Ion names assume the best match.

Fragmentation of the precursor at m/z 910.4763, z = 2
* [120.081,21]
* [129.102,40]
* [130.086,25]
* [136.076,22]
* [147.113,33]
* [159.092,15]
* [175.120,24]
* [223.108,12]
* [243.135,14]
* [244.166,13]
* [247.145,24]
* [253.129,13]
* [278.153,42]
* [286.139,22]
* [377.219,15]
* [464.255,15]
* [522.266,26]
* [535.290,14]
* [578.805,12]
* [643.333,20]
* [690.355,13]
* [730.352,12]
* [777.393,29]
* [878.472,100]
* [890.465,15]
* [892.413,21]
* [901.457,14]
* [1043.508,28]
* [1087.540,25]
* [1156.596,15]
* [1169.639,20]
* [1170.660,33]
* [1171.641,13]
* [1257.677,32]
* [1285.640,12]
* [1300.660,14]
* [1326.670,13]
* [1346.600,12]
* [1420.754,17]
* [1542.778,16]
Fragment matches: {"y1": 147.113, "y2": 278.153, "y3": 377.219, "y4": 464.255, "y5": 535.290, "b6": 730.352, "b9": 1043.508, "b9(2+)": 522.266, "b10": 1156.596, "b10(2+)": 578.805, "b11": 1285.640, "b11(2+)": 643.333, "b14": 1542.778, "y1-H2O": 129.102, "y1-NH3": 130.086, "precursor-CH4SO(2+)": 878.472, "precursor-H2O(2+)": 901.457}
Candidates:
1. TIRPM(ox)DIEAIEASVMK: probable
PTMs: oxidation on M5
Calculated mass: 1818.9220 Da
Explained intensity: 50%
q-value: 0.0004
Source protein: Pyruvate dehydrogenase E1 component subunit beta, mitochondrial (Pdhb, Q9D051)

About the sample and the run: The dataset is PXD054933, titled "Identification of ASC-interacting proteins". Sample organism: Mus musculus. The sample: material: bone marrow-derived macrophages; genotype: Asc knockout; treatment: LPS plus ATP; dose: LPS 500 ng/mL, ATP 5 mM; extract: anti-ASC immunoprecipitation. Protease for the digest: trypsin. How were the spectra acquired? On Q Exactive HF, using HCD.